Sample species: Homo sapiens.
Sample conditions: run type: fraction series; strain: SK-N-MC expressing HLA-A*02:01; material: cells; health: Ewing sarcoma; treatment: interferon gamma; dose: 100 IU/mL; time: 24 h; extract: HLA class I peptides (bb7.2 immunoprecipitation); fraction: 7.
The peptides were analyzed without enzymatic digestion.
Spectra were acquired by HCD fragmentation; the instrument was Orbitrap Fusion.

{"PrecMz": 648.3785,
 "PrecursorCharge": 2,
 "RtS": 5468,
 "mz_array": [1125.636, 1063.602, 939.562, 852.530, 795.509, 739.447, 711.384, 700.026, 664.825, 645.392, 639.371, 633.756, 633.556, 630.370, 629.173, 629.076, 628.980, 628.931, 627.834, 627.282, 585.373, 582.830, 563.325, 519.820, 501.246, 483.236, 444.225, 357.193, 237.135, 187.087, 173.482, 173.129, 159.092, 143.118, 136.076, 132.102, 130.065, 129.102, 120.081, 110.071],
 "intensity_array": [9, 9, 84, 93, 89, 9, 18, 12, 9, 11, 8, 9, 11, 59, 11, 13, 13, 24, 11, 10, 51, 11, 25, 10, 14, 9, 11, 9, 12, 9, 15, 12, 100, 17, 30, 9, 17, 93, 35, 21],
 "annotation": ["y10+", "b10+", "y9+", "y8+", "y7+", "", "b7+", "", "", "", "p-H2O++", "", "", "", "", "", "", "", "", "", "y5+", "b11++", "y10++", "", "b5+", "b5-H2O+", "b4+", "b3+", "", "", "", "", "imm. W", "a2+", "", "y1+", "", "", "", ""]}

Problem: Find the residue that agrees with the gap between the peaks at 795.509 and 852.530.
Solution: The spacing of 57.021 matches glycine (G), whose residue mass is 57.021.

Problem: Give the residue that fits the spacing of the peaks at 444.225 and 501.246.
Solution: A gap of 57.021 fits glycine (G), residue mass 57.021.

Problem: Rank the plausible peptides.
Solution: GLWSGPLPRVTL
Confidence: 99%

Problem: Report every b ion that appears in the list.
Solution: b3, b4, b5, b7, b10 and b11.

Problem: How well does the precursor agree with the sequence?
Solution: That is an error of +2.1 ppm, since the calculated m/z is 648.3772.

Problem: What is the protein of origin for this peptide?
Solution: Ribonucleases P/MRP protein subunit POP1 (POP1, Q99575), residues 946 to 957.

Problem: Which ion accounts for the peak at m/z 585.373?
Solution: m/z 585.373 represents y5+, namely the last 5 residues (PRVTL), charge 1+.